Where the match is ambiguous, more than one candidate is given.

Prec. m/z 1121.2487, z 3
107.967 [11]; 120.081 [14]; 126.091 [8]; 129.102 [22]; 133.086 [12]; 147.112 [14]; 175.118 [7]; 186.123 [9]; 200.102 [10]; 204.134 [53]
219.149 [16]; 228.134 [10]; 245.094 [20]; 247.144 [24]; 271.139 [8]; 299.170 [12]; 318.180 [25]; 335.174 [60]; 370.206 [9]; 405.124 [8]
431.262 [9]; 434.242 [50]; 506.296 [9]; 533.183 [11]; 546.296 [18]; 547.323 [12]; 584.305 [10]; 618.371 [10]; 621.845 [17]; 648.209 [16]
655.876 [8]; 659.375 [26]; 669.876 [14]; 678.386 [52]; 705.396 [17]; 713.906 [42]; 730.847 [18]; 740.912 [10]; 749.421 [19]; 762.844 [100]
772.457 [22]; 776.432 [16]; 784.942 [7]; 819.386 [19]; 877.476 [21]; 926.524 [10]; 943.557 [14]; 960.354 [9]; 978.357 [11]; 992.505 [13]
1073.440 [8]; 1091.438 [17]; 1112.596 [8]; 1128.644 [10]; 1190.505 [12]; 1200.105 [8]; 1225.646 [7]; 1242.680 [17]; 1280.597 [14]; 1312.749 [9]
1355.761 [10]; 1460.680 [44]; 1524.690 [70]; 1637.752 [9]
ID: FVALDLLK[+43.0058]NANIAAAGVLPM[+15.9949]C[+57.0215]QDTGTAIVMGK
Posterior probability: 90%
Modified residues: carbamylation on K8, oxidation on M20 and carbamidomethylation on C21; Monoisotopic mass: 3360.7244 Da; Precursor error: -0.0 ppm; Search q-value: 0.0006; Species: Streptomyces coelicolor; Neutral mass: 3360.724 Da
Labelled peaks:
107.967 [11] [none]; 120.081 [14] [imm F]; 126.091 [8] [none]; 129.102 [22] [y(1)-H2O]; 133.086 [12] [none]; 147.112 [14] [y(1)]; 175.118 [7] [none]; 186.123 [9] [y(2)-H2O]; 200.102 [10] [int. AAG]; 204.134 [53] [y(2)]
219.149 [16] [a(2)]; 228.134 [10] [int. NI]; 245.094 [20] [int. PM[+15.9949]]; 247.144 [24] [b(2)]; 271.139 [8] [int. AAAG]; 299.170 [12] [int. ANI]; 318.180 [25] [b(3)]; 335.174 [60] [y(3)]; 370.206 [9] [int. ANIA]; 405.124 [8] [int. PM[+15.9949]C[+57.0215]]
431.262 [9] [b(4)]; 434.242 [50] [y(4)]; 506.296 [9] [none]; 533.183 [11] [int. PM[+15.9949]C[+57.0215]Q]; 546.296 [18] [b(5)]; 547.323 [12] [y(5)]; 584.305 [10] [none]; 618.371 [10] [none]; 621.845 [17] [b(11)++]; 648.209 [16] [int. PM[+15.9949]C[+57.0215]QD]
655.876 [8] [none]; 659.375 [26] [b(6)]; 669.876 [14] [b(12)-NH3++]; 678.386 [52] [b(12)++]; 705.396 [17] [b(13)-NH3++]; 713.906 [42] [b(13)++]; 730.847 [18] [y(14)-CH4SO++]; 740.912 [10] [b(14)-NH3++]; 749.421 [19] [b(14)++]; 762.844 [100] [y(14)++]
772.457 [22] [b(7)]; 776.432 [16] [y(8)]; 784.942 [7] [b(15)++]; 819.386 [19] [y(15)++]; 877.476 [21] [y(9)]; 926.524 [10] [b(8)-NH3]; 943.557 [14] [b(8)]; 960.354 [9] [none]; 978.357 [11] [none]; 992.505 [13] [y(10)]
1073.440 [8] [none]; 1091.438 [17] [none]; 1112.596 [8] [none]; 1128.644 [10] [b(10)]; 1190.505 [12] [none]; 1200.105 [8] [none]; 1225.646 [7] [b(11)-NH3]; 1242.680 [17] [b(11)]; 1280.597 [14] [y(12)]; 1312.749 [9] [none]
1355.761 [10] [b(12)]; 1460.680 [44] [y(14)-CH4SO]; 1524.690 [70] [y(14)]; 1637.752 [9] [y(15)]

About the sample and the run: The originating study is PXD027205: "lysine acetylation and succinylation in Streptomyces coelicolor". The specimen is from Streptomyces coelicolor. The study maps lysine acetylation and succinylation in Streptomyces coelicolor and tests how deleting the sirtuin-type deacylases CobB1 and CobB2 changes them. Wild type was profiled for the acetylome, and wild type, ∆SccobB1 and ∆SccobB2 were quantified in three biological replicates after antibody enrichment of acetylated or succinylated peptides. Digested with trypsin. Peptides were fragmented with HCD and the spectra were recorded on Q Exactive HF-X.